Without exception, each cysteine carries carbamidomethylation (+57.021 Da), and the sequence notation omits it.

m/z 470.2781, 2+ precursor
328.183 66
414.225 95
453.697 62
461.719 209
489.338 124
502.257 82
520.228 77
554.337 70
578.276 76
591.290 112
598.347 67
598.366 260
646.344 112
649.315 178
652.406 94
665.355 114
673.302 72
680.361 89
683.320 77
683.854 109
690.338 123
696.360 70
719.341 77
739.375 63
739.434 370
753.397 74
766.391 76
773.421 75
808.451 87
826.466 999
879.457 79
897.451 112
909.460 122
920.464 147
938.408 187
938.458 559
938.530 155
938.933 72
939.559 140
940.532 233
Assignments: 489.338 [y_4] | 652.406 [y_5] | 739.434 [y_6] | 826.466 [y_7] | 665.355 [b_6] | 808.451 [y_7-H2O]
Peptide call: ISSYITKK, probability 0.99
Modified residues: none
Formula: C43H74N10O13
Monoisotopic mass: 938.5437 Da
Precursor mass error: -2.2 ppm
Cleavages seen: 5 of 7
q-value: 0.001
From protein: Chaperone protein HtpG (htpG, A0A3M7TIL3)
Protein positions: 351-358
Organism: Chryseobacterium nematophagum
Neutral mass: 938.542 Da
Order not shown by the fragments: I5-T6

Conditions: Origin (species): Chryseobacterium nematophagum. Sample conditions: material: culture supernatant (secreted proteins); time: overnight culture; extract: TCA precipitation. Protease used: trypsin. Instrument of acquisition: timsTOF HT.